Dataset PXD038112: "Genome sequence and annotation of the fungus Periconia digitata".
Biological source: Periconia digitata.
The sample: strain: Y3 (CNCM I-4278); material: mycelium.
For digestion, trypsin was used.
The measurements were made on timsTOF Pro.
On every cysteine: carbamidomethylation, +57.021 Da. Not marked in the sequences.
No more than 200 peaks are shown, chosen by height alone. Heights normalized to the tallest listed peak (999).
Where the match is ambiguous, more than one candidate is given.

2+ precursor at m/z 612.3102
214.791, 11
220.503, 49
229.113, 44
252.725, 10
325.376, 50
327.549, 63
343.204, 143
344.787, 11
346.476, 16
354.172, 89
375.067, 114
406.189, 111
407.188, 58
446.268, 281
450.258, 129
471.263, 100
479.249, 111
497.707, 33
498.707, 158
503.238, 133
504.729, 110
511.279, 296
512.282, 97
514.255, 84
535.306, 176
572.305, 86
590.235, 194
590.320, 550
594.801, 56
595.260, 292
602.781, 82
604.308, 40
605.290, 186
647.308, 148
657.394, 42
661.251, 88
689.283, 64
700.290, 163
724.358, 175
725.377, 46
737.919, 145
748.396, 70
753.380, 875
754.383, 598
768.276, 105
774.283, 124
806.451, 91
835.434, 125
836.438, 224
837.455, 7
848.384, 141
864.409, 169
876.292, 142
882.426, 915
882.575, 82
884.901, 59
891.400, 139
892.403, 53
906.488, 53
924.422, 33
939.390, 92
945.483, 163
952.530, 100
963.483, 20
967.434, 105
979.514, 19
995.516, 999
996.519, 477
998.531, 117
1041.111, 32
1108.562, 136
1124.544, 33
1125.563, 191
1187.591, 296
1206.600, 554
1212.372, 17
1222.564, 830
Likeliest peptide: VELEYGSGLTR
How sure: 0.99
Modifications: none
Precursor error: -11.0 ppm
Explained intensity: 39%
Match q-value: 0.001
Protein match: Phospholipase D1 (PDIGIT_LOCUS15650, A0A9W4USV8)
Location: 506-516
Species: Periconia digitata
Order taken from the database: G6-S7, G8-R11
Peak identities: 446.268 y4 | 590.320 y6 | 753.380 y7 | 882.426 y8 | 995.516 y9 | 1124.544 y10 | 229.113 b2 | 572.305 y6-H2O | 864.409 y8-H2O | 754.383 y7 iso1 | 996.519 y9 iso1